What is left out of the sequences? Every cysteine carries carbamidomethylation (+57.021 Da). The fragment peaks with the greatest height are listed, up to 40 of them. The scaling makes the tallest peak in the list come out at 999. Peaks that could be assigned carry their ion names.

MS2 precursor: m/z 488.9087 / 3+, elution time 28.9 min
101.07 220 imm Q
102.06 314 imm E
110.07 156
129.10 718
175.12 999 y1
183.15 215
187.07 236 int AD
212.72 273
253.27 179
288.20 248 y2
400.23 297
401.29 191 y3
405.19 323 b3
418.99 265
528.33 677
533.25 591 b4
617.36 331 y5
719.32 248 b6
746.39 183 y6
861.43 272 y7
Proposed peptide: RTM[+15.9949]QADEESIIR
Chance of being right: 99%
Chemical formula: C58H101N19O23S
Mass error: +0.3 ppm
Share of listed intensity explained: 60%
Cleavages seen: 8 of 11
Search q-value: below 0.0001
Measured neutral mass: 1463.704 Da
Order not shown by the fragments: R1-M3, E8-S9

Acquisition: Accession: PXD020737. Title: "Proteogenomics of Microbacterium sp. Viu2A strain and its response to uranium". Sample source (organism): Microbacterium sp. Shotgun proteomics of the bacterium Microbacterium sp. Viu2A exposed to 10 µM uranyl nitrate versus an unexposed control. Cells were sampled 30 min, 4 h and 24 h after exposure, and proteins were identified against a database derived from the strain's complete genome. The digesting enzyme was trypsin. Source instrument: Q Exactive HF.